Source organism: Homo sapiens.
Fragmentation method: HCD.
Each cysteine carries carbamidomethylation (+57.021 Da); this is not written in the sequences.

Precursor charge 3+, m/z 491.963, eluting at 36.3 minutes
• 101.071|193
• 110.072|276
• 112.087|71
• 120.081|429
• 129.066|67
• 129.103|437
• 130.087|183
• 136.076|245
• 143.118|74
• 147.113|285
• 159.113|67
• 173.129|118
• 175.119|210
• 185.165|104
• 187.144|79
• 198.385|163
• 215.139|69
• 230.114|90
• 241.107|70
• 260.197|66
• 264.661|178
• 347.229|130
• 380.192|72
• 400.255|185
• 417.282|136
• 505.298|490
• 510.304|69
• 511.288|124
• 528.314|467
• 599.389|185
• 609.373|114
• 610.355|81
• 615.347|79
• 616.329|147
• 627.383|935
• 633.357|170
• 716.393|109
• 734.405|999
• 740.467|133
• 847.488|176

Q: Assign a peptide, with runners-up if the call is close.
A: KGTIQVITQGTSLK
Match probability: 99%
Other candidates: none

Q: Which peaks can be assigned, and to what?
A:
y7: 734.405
b6: 627.383
y5: 505.298
b5: 528.314
y1-H2O: 129.103
y1: 147.113
Q immonium: 101.071
b4: 400.255
a6: 599.389
y1-NH3: 130.087
b5++: 264.661
y8: 847.488
y6: 633.357
y6-NH3: 616.329
b7: 740.467
y3: 347.229
b5-NH3: 511.288
b6-H2O: 609.373
y7-H2O: 716.393
int TQ: 230.114
b6-NH3: 610.355
y6-H2O: 615.347
int TI-CO: 187.144
int TI: 215.139
b5-H2O: 510.304
y2: 260.197

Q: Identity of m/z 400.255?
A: The signal at m/z 400.255 corresponds to b4, namely the first 4 residues (KGTI), charge 1+.